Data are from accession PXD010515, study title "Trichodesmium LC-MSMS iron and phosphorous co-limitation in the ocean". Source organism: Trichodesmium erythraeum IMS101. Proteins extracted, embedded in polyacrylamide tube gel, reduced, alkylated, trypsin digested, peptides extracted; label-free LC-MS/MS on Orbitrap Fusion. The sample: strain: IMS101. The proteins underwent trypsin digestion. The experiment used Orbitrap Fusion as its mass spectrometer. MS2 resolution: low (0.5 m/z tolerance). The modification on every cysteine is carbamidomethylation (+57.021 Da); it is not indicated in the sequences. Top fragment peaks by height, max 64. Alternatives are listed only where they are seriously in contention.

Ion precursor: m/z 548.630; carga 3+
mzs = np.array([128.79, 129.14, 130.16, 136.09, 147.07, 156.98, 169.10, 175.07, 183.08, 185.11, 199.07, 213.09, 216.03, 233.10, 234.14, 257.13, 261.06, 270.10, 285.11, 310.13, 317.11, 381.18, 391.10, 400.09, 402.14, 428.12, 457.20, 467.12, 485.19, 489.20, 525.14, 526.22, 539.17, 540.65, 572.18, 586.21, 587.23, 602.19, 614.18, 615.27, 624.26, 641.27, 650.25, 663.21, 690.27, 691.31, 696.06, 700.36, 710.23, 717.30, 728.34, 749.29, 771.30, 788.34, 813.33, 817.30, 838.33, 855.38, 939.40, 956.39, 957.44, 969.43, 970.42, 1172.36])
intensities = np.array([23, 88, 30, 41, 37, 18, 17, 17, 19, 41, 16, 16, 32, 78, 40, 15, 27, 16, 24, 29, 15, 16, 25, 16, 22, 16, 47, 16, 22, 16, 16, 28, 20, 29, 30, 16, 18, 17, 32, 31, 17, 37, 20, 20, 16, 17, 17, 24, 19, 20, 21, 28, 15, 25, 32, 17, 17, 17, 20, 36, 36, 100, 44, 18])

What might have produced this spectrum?
1. FILVSQTQIESNHK: 99%

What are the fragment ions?
y1-H2O 129.14, y1 147.07, a2 233.10, b2 261.06, y3-NH3 381.18, y7^2+ 428.12, y4-H2O 467.12, y4 485.19, y10^2+ 586.21, y5 614.18, b11^2+ 624.26, y6-NH3 710.23, b13^2+ or y13^2+ 749.29, y7 855.38, y8 956.39

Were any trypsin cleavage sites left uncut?
The peptide contains none.

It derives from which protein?
N-(5'-phosphoribosyl)anthranilate isomerase (trpF, Q10XS2), residues 177 to 190.

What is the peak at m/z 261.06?
You are looking at b2 at m/z 261.06, which corresponds to the first 2 residues (FI), charge 1+.